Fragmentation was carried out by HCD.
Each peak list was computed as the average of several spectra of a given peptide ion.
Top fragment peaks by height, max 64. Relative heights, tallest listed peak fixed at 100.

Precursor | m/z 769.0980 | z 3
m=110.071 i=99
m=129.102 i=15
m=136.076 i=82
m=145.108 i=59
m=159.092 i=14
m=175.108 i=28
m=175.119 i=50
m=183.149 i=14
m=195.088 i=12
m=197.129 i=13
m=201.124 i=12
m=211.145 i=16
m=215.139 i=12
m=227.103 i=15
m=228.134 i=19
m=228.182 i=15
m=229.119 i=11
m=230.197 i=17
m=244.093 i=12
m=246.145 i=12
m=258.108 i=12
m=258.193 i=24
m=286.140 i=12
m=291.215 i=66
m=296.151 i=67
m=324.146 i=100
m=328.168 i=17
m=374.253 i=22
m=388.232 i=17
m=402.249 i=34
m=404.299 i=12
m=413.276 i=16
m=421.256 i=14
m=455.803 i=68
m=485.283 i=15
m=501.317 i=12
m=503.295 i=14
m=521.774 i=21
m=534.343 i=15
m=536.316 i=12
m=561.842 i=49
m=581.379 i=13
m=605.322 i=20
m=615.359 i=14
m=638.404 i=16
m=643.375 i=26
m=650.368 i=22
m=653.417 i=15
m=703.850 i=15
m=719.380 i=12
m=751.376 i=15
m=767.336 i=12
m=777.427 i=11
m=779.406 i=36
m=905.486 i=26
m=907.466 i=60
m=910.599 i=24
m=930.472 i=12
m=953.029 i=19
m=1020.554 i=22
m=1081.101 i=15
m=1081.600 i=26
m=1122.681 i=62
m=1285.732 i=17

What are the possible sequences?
{"(+144.10)-SGITFEQLYPDK(+144.10)GPPIVR": 0.99}

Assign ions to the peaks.
136.076 [Imm-Y]; 455.803 [y7++]; 1122.681 [y9+]; 907.466 [b7+]; 145.108 [whole tag]; 175.119 [y1+]; 561.842 [y9++]; 779.406 [b6+]; 402.249 [b3+]; 643.375 [y10++]; 910.599 [y7+]; 1020.554 [b8+]; 650.368 [b5+]; 374.253 [a3+]; 1285.732 [y10+]; 638.404 [y6+]; 485.283 [b4-H2O+]; 503.295 [b4+]; 581.379 [y5+]

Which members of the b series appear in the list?
b3, b4, b5, b6, b7 and b8.